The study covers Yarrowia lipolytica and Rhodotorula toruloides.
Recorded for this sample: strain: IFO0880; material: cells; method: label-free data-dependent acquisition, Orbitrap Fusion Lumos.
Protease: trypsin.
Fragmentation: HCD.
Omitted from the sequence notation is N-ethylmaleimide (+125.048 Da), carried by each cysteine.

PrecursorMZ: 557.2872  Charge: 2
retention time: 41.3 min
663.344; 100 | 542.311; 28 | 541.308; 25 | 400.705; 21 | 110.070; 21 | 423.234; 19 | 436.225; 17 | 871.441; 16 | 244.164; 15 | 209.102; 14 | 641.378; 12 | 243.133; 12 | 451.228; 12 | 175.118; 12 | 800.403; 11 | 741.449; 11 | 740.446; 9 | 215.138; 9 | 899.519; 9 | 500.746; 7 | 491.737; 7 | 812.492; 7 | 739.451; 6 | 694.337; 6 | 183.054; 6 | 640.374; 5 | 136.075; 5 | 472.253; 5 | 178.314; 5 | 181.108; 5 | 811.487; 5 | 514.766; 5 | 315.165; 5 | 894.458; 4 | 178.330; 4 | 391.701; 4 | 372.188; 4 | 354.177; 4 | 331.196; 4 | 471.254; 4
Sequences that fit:
  LEAHPDYIR: 0.99
Formula: C50H76N14O15
Calculated mass: 1112.5615 Da
Share of listed intensity explained: 61%
Bond coverage: 5 of 8
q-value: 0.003
Identified fragments: 663.344 [y5], 400.705 [y6^2], 110.070 [imm(H)], 423.234 [a4], 436.225 [y7^2], 871.441 [y7], 209.102 [internal AH], 243.133 [b2], 451.228 [b4], 175.118 [y1], 800.403 [y6], 215.138 [a2], 500.746 [y8^2], 491.737 [y8-H2O^2], 136.075 [imm(Y)], 181.108 [internal AH-CO], 391.701 [y6-H2O^2]